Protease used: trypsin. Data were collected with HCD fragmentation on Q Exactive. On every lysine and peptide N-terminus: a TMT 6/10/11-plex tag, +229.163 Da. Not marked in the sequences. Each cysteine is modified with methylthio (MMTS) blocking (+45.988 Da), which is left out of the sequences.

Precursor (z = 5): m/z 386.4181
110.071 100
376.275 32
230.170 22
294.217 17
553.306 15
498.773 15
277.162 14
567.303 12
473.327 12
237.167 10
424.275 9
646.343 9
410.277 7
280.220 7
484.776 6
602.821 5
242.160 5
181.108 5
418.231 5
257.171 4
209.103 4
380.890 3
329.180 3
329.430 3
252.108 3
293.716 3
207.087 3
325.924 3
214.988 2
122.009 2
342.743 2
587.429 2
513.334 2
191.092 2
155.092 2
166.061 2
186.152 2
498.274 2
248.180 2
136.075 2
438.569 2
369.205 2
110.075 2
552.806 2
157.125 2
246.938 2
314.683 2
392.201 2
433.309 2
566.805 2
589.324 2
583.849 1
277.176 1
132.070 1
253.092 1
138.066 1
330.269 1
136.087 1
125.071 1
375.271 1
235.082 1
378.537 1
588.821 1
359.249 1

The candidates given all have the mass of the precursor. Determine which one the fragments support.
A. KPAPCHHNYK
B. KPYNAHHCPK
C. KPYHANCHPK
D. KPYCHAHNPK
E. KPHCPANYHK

D - KPYCHAHNPK. The number of matched b and y ions is 4 for A, 7 for B, 7 for C, 11 for D and 7 for E.

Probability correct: 0.99
Peak annotations: 376.275 y1, 473.327 y2, 237.167 y2++, 587.429 b1, 294.217 b1++, 342.743 b2++, 424.275 b3++, 498.773 b4++, 567.303 b5++, 378.537 b5+++, 602.821 b6++, 359.249 y1-NH3, 181.108 internal-HA-CO, 209.103 internal-HA, 252.108 internal-HN, 110.071 imm(H), 136.075 imm(Y), 230.170 tag ion